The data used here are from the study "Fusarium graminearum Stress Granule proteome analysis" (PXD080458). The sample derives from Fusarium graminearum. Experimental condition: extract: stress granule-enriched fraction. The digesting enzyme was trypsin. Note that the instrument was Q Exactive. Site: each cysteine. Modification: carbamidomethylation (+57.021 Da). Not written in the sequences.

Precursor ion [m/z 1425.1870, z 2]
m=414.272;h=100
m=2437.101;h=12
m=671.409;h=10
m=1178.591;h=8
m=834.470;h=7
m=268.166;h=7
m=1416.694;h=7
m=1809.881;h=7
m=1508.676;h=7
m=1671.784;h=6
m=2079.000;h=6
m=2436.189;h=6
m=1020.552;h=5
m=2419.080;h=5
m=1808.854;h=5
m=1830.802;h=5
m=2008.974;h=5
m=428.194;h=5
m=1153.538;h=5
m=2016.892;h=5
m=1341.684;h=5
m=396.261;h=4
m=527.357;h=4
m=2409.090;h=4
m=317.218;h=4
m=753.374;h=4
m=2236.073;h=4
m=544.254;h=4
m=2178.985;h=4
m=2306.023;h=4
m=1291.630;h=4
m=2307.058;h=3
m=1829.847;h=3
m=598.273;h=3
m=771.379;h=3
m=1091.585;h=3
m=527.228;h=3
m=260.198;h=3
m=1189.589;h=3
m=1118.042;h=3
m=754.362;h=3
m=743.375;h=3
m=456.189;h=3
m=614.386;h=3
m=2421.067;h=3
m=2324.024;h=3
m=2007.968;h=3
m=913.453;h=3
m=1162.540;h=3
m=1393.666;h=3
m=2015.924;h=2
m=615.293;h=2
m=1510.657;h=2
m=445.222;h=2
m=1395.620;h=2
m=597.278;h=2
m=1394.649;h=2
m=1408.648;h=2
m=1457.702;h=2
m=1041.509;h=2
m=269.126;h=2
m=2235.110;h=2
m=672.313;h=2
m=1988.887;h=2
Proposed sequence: GPNGFAAGVAAQHSQDYSAWYGSIPGLK (confidence 99%)
Monoisotopic mass: 2848.3569 Da
Precursor neutral mass: 2848.359 Da
Peak labels:
260.198 → y2
268.166 → internal IPG
269.126 → b3
317.218 → y3
396.261 → y4-18
414.272 → y4
456.189 → b5-17
527.228 → b6-17
527.357 → y5
544.254 → b6
597.278 → b7-18
598.273 → b7-17
614.386 → y6
615.293 → b7
671.409 → y7
672.313 → b8
753.374 → b9-18
754.362 → b9-17
771.379 → b9
834.470 → y8
913.453 → b11
1020.552 → y9
1041.509 → b12
1091.585 → y10
1118.042 → y21^2
1178.591 → b13
1341.684 → y12
1393.666 → b15
1416.694 → precursor-17^2
1508.676 → b16
1671.784 → b17
1808.854 → y16
1829.847 → b19
2007.968 → y18
2008.974 → y18 isotope
2015.924 → b20
2079.000 → y19
2178.985 → b21
2235.110 → y21
2306.023 → b23-17
2419.080 → b24-17